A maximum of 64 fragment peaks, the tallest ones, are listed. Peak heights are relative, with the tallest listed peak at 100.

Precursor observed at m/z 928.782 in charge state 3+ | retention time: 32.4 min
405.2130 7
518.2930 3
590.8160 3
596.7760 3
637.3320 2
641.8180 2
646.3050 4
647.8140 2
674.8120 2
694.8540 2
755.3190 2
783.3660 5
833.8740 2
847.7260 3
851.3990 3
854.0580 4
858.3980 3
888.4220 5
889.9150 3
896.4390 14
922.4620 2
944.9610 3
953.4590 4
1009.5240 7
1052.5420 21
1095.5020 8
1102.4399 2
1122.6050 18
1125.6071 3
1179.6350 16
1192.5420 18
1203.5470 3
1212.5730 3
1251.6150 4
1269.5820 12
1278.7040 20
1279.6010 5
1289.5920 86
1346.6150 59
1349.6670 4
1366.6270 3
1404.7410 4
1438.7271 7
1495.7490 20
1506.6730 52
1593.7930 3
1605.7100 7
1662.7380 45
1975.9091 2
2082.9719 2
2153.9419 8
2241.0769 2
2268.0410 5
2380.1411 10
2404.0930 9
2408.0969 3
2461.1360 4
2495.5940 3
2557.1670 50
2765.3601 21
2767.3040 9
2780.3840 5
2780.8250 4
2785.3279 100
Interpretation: LLPGPSDESLIGVC(cam)GPPPM(ox)M(ox)DAISGNK
How sure: almost certain, 99%
Modified residues: carbamidomethylation on C14, oxidation on M19 and oxidation on M20; Chemical formula: C118H194N30O41S3; Theoretical neutral mass: 2783.3180 Da; Explained intensity: 57%; Observed mass: 2783.324 Da; Residues the ladder does not order: P5-E8, P18-M19, M20-A22, S24-K27
Peak labels: y4 at 405.2130, y5 at 518.2930, y8 at 851.3990, y10 at 1095.5020, y11 at 1192.5420, y11++ at 596.7760, y12 at 1289.5920, y13 at 1346.6150, y14 at 1506.6730, y15 at 1605.7100, y16 at 1662.7380, y17++ at 888.4220, y18++ at 944.9610, y19 at 1975.9091, y23 at 2404.0930, y24 at 2461.1360, y25++ at 1279.6010, b9 at 896.4390, b10 at 1009.5240, b11 at 1122.6050, b12 at 1179.6350, b13 at 1278.7040, b14 at 1438.7271, b15 at 1495.7490, b23 at 2380.1411

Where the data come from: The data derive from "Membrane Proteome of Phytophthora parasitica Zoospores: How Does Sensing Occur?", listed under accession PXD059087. Sample: Phytophthora nicotianae. Flagella and cell bodies separated, membrane proteins enriched (Mem-PER kit), SDS-PAGE gel bands trypsin-digested, C18 desalted; nanoElute C18 Aurora column, timsTOF Pro, positive DDA-PASEF, PEAKS label-free quantification. Sample conditions: material: zoospore flagella membrane fraction; time: zoospore stage; medium: V8 liquid medium, then 2% water agar for 7 days, zoospores released in water; extract: membrane-enriched (Mem-PER), SDS-PAGE gel band in-gel tryptic digest. Enzyme: trypsin. Note that the instrument was timsTOF Pro.